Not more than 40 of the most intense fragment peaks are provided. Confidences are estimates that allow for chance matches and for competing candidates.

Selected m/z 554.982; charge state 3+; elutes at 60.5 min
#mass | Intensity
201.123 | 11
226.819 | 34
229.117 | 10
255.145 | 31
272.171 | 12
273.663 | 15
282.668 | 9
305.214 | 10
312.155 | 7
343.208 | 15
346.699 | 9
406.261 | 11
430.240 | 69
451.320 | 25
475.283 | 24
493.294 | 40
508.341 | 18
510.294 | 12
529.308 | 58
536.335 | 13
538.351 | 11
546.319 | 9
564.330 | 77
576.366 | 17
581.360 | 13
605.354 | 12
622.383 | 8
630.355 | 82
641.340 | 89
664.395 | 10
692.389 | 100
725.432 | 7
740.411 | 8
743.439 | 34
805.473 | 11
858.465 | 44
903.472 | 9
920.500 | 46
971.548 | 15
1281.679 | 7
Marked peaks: 692.39 b4; 630.36 y6; 564.33 b3; 430.24 y4; 529.31 y5; 920.50 b6; 858.47 y8; 493.29 b2; 743.44 y7; 255.15 y2-NH3; 475.28 b2-H2O; 971.55 y9; 343.21 y3; 536.34 a3; 272.17 y2; 406.26 b1; 201.12 int TV; 805.47 b5; 664.40 a4; 229.12 int LD; 305.21 tag ion; 546.32 b3-H2O; 903.47 b6-NH3; 725.43 y7-H2O
Candidates, best first:
* (tmtpro)-TSAQLDLTVSAPR (confident, 99%)
Modifications: a TMTpro tag on the N-terminus; Molecular formula: C65[13C]7H124N18[15N]2O24; Monoisotopic mass: 1661.9273 Da; Bond coverage: 11 of 12; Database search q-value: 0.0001; Protein match: Putative pirin-related protein (Bd0309, Q6MQZ2); Protein's organism: Bdellovibrio bacteriovorus; Observed mass: 1661.924 Da; Order not fixed by the main ion series: P12-R13

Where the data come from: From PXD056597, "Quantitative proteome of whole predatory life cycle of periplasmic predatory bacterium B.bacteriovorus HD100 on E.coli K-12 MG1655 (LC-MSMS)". The sample material stems from Bdellovibrio bacteriovorus HD100. The proteins had been digested by trypsin. The instrument used was Orbitrap Fusion Lumos.